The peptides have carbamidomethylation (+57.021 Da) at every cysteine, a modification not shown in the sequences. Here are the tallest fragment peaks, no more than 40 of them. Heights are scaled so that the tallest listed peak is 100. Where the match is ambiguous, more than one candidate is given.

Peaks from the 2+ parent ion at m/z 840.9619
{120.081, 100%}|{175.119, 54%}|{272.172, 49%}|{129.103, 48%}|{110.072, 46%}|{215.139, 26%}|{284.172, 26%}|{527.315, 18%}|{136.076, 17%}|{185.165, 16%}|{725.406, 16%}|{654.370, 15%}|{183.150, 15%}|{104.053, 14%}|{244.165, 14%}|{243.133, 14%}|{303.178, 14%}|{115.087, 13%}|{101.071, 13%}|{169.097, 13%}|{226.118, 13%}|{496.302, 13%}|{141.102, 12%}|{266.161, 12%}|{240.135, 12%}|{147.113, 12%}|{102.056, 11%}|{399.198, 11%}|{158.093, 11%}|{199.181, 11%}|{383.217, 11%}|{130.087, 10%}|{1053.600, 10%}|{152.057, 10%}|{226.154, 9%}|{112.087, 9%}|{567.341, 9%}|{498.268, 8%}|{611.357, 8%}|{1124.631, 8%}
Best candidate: LEGGSLATIVEIVDHK (prob. 0.99)
Modifications: none | Theoretical neutral mass: 1679.9094 Da | Precursor error: -0.1 ppm | Backbone bonds with an ion: 8 of 15 | Protein: Ribosomal protein L14 (NCU00634, Q7SI18) | Protein positions: 22-37 | Species: Neurospora crassa | Residues whose order the peaks leave open: L1-E2, G3-L6, T8-E11
Peaks accounted for: immonium E (102.056), immonium H (110.072), y1-H2O (129.103), y1-NH3 (130.087), y1 (147.113), a2 (215.139), b2 (243.133), y2-H2O (266.161), y2 (284.172), y3 (399.198), y4 (498.268), y5 (611.357), y12-NH3++ (654.370), y9 (1053.600), y10 (1124.631)

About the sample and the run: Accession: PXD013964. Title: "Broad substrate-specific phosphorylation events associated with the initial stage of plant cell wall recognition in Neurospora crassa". The specimen is from Neurospora crassa. The sample: strain: FGSC 2489; genotype: wild type; medium: Vogel's salts, pre-grown on 2% sucrose; treatment: glucomannodextrins; dose: 2 mM; time: 2 minute; extract: IMAC phosphopeptide enrichment. Digestion protease: trypsin. Instrument of acquisition: Q Exactive.